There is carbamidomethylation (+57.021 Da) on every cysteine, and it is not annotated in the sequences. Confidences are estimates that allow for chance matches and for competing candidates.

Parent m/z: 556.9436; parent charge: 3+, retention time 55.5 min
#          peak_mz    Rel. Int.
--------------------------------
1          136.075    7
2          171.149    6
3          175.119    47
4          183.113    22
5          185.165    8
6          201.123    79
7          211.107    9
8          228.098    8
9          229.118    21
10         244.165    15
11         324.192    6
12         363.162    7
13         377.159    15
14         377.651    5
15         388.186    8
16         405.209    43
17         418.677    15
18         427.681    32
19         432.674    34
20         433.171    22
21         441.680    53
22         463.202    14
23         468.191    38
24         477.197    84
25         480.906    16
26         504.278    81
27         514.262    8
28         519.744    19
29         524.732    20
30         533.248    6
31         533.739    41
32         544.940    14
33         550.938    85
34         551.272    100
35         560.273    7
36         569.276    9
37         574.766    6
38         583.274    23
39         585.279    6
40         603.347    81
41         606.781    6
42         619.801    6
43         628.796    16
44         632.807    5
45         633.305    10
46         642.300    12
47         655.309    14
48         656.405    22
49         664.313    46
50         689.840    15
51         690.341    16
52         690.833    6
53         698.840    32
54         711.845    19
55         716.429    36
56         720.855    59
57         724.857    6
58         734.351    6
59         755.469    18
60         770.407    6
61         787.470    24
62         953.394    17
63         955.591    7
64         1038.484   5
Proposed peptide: EVLASSQEALVVTER with a calcium ion in place of two protons (+37.947 Da); the site is not settled (good)
From protein: Gremlin-2 (Grem2, O88273); Protein positions: 51-65; Measured neutral mass: 1667.809 Da
Fragment ions: y1 = 175.119, a2 = 201.123, b2-H2O = 211.107, b2 = 229.118, b3-H2O = 324.192, y3-NH3 = 388.186, y3 = 405.209, y13³⁺ = 480.906, y4 = 504.278, y9-NH3²⁺ = 533.248, parent-H2O³⁺ = 550.938, parent-NH3³⁺ = 551.272, y10²⁺ = 585.279, y5 = 603.347, y11²⁺ = 628.796, y12-H2O²⁺ = 655.309, y12²⁺ = 664.313, y13-H2O²⁺ = 711.845, y6 = 716.429, y13²⁺ = 720.855, y7 = 787.470, b9 = 953.394

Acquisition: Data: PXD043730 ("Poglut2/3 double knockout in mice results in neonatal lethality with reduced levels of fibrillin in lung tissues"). The biological source of the sample is Mus musculus. Proteolysis was carried out with trypsin. Run on Q Exactive, fragmented with HCD.